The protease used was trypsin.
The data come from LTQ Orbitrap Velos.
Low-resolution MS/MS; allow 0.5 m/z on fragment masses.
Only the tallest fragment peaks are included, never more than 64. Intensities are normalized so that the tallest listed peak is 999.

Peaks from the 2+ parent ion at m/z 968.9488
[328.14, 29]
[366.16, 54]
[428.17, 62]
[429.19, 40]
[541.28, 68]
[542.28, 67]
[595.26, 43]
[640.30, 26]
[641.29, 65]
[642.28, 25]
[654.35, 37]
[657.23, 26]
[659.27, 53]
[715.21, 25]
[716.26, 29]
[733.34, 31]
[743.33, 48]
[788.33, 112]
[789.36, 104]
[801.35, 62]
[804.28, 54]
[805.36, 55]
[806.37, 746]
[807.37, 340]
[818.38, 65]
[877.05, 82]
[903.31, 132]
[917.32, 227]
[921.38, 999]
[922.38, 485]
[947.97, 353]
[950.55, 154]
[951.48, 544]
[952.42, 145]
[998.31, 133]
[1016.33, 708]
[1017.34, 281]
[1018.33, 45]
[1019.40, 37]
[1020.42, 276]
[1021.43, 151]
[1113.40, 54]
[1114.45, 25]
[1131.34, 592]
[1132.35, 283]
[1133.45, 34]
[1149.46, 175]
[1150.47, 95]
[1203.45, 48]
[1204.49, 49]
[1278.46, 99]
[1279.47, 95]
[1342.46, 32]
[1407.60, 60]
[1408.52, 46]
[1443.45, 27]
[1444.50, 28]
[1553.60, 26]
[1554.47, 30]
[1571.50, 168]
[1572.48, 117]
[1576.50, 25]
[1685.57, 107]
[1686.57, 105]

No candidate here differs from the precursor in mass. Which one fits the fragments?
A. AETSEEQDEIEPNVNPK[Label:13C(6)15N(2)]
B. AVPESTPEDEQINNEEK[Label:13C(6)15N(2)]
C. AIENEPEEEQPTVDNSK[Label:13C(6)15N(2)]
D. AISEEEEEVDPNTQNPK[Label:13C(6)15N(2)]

Choice D (AISEEEEEVDPNTQNPK[Label:13C(6)15N(2)]). Count of matched b and y ions: 7 for A, 1 for B, 4 for C and 19 for D.

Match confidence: 99%
Interpreted peaks: y3 at 366.16, y5 at 595.26, y7 at 806.37, y8 at 921.38, y9 at 1020.42, y10 at 1149.46, y11 at 1278.46, y12 at 1407.60, y15++ at 877.05, b6 at 659.27, b8 at 917.32, b9 at 1016.33, b10 at 1131.34, b12 at 1342.46, b13 at 1443.45, b14 at 1571.50, b15 at 1685.57, y8-H2O at 903.31, b6-H2O at 641.29, b9-H2O at 998.31, b10-H2O at 1113.40, b14-H2O at 1553.60, b14-NH3 at 1554.47, b7 or y7-H2O at 788.33, b6-H2O isotope at 642.28, y7 isotope at 807.37, y8 isotope at 922.38, b9 isotope at 1017.34, y9 isotope at 1021.43, b10-H2O isotope at 1114.45, b10 isotope at 1132.35, y10 isotope at 1150.47, y11 isotope at 1279.47, y12 isotope at 1408.52, b13 isotope at 1444.50, b14 isotope at 1572.48, b15 isotope at 1686.57